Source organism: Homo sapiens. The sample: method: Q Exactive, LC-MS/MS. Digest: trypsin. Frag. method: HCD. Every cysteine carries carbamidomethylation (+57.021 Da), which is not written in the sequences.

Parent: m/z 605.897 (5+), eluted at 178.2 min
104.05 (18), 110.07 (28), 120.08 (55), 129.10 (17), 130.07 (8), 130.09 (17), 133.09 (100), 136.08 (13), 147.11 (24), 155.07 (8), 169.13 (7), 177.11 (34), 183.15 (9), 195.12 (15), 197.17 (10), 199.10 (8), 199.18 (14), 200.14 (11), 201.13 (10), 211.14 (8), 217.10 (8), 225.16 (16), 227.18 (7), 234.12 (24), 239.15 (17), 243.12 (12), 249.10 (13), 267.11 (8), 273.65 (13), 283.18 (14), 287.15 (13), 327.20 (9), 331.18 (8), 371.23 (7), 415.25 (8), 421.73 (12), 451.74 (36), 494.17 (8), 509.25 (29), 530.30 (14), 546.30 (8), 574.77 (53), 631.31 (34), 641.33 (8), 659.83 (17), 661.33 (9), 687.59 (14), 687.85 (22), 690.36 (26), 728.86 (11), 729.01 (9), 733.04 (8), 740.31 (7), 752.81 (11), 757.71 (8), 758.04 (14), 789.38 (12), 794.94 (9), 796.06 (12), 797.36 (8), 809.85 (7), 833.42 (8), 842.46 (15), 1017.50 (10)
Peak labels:
| m/z | ion |
|---|---|
| 104.05 | immonium M |
| 110.07 | immonium H |
| 120.08 | immonium F |
| 129.10 | y(1)-H2O |
| 130.09 | y(1)-NH3 |
| 136.08 | immonium Y |
| 147.11 | y(1) |
| 199.18 | int LL-CO |
| 227.18 | int LL |
| 234.12 | a(2) |
| 249.10 | int EH-H2O |
| 267.11 | int EH |
| 273.65 | y(4)(2+) |
| 451.74 | y(7)(2+) |
| 509.25 | y(8)(2+) |
| 546.30 | y(4) |
| 574.77 | y(9)(2+) |
| 631.31 | y(10)(2+) |
| 641.33 | y(15)(3+) |
| 661.33 | y(5) |
| 690.36 | y(16)(3+) |
| 757.71 | y(18)(3+) |
| 758.04 | y(18)(3+)+i |
| 789.38 | y(6) |
| 833.42 | y(20)(3+) |
| 1017.50 | y(8) |
Call: NFEHLNSDFDRYLLLMDLQDRNEK
Assignment confidence: confident, 99%
Mods: none
Molecular formula: C132H201N37O43S
Calculated mass: 3024.4400 Da
Backbone bonds with an ion: 12 of 23
From protein: NADP-dependent malic enzyme (ME1, P48163)
Organism: Homo sapiens
Measured neutral mass: 3024.449 Da
Residues whose order the peaks leave open: N1-H4, L5-N6, S7-D8, D10-L14, R21-E23